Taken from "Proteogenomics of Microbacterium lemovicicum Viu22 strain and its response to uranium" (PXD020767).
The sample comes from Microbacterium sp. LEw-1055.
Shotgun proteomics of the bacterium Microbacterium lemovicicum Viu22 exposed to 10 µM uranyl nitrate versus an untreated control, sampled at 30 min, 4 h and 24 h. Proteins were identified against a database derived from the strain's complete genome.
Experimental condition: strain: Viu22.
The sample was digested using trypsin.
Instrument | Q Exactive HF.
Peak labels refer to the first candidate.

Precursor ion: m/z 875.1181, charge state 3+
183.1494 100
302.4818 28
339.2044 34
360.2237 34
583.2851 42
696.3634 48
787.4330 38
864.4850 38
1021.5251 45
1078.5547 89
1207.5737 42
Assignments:
- 339.20: internal-PIQ
- 360.22: y4
- 583.29: b5
- 696.36: b6
- 787.43: y9
- 1021.53: b9
- 1078.55: b10
- 1207.57: y13
Candidate: ERAPELPVEGPIQYDAAADAAVAAAK
Confidence: high, 90%
Mods: none; Chemical formula: C115H183N31O39; Share of listed intensity explained: 69%; Bond coverage: 7 of 25; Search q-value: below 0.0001; Precursor neutral mass: 2622.332 Da; Stretches of unproven order: E1-E5, P7-E9, P11-Q13, Y14-A17, A18-V22, A23-K26